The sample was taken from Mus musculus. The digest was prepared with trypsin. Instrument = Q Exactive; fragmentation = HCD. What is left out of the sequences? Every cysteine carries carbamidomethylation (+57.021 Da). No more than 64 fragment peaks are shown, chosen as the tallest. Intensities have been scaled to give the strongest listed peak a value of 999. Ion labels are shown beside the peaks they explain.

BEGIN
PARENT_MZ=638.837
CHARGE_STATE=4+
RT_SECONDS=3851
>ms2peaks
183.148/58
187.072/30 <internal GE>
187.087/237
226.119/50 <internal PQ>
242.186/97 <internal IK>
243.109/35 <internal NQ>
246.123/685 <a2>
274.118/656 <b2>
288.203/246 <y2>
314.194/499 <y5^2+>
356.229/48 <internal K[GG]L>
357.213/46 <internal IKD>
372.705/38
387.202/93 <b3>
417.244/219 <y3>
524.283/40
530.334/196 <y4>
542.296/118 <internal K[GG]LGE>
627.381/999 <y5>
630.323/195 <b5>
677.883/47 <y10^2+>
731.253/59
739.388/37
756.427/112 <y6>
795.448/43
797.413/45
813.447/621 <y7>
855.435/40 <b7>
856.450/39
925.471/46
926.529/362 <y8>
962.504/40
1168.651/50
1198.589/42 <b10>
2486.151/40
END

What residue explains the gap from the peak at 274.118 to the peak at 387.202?
The match is leucine or isoleucine (L/I): gap 113.084, residue mass 113.084.

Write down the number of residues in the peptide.
Length: 20 residues.

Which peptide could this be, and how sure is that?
{"SWIKDPQTNQWK[GG]LGEPLELR": "almost certain"}

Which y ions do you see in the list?
y2, y3, y4, y5, y6, y7, y8 and y10.

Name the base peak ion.
m/z 627.381 is labelled y5, which refers to the last 5 residues (PLELR), charge 1+.

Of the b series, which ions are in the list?
b2, b3, b5, b7 and b10.

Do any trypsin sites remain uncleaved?
Missed cleavage count: 1; located after K4.